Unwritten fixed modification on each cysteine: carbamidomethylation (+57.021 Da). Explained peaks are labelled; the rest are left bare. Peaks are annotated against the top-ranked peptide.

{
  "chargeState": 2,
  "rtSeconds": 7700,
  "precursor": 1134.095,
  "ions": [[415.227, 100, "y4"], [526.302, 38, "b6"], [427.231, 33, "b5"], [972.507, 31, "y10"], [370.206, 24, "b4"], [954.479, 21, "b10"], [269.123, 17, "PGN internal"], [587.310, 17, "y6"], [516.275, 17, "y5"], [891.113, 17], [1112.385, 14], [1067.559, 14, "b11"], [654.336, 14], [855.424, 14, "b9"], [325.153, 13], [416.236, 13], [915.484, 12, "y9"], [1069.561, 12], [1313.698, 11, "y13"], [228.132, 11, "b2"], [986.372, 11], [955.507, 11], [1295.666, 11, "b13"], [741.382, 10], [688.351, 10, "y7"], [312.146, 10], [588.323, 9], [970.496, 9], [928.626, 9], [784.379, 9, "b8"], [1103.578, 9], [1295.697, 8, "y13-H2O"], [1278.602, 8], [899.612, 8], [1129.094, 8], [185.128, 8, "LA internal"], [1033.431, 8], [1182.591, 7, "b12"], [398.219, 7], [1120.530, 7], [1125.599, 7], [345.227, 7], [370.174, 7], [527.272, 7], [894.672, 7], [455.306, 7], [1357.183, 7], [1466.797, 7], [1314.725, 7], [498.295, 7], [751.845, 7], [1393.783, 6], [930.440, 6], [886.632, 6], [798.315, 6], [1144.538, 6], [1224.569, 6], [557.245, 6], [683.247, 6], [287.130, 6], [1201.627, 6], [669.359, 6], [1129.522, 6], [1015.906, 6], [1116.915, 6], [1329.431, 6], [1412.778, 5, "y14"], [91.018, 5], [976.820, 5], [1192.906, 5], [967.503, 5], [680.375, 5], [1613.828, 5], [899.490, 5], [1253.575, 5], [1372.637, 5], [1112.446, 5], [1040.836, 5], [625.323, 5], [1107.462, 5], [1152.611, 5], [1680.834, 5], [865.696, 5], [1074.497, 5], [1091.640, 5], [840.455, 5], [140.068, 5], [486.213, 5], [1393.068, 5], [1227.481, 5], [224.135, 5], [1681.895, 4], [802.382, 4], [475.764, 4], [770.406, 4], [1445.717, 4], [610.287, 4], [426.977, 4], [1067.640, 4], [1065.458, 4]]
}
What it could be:
1. (+43.01)-ALAAGVEEAVLDIGLNTATPGNK [90%]
Elemental formula: C97H163N27O35
Backbone bonds with an ion: 15 of 22
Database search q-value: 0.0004
From protein: Large ribosomal subunit protein uL18 (rpl18, P50561)
Species: Haloferax mediterranei
Measured neutral mass: 2266.175 Da

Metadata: Sample organism: Haloferax mediterranei ATCC 33500. The sample: strain: R-4 (ATCC 33500); material: membrane fraction (detergent micelles); genotype: wild type; treatment: anaerobic with 50 mM nitrate (denitrifying); time: 6 days anaerobic incubation; medium: 20% salt water with 0.5% yeast extract; extract: Triton X-100 solubilised membrane proteins; method: reversed-phase peptide LC, positive ESI QTOF, Auto MS/MS. Cleavage enzyme: trypsin. The method of fragmentation was CID.